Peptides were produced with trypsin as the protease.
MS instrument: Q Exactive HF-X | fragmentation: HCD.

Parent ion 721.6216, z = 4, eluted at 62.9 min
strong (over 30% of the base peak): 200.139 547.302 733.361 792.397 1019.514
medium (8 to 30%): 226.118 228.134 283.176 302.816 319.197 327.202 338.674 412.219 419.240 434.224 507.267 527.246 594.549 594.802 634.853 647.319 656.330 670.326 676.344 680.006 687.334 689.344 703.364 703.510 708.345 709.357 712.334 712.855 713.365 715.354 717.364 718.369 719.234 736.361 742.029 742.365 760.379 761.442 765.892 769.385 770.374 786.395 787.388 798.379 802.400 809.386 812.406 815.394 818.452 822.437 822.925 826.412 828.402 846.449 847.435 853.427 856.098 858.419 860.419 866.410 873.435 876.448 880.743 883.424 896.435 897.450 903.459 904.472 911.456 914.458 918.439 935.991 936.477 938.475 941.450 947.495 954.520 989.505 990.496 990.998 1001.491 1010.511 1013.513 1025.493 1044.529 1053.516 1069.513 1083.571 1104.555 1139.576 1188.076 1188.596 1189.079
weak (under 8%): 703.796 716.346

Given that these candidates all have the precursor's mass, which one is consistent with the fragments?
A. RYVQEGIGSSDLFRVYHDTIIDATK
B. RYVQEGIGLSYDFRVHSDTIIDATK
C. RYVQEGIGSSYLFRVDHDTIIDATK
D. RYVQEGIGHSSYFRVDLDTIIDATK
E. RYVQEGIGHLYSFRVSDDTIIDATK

C; RYVQEGIGSSYLFRVDHDTIIDATK. Ion types: b and y; matched: 21 for A, 16 for B, 23 for C, 17 for D and 16 for E.

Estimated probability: 99%
Fragment annotation:
733.361	b6
1019.514	y18^2
547.302	b4
822.437	y14^2
846.449	b7
228.134	int GIG
947.495	y16^2
990.998	y17^2
818.452	a7
1010.511	y18-H2O^2
935.991	b16^2
434.224	y4
676.344	b5
761.442	y7
319.197	y3
419.240	b3
742.365	b13-NH3^2
680.006	y18^3
903.459	b8
765.892	y13^2
1013.513	y9
708.345	b18^3
715.354	b6-H2O
990.496	b9
338.674	b5^2
1104.555	y20^2
742.029	b19^3
1053.516	b18-NH3^2
938.475	y16-H2O^2
507.267	y9^2
717.364	prec-NH3^4
716.346	b6-NH3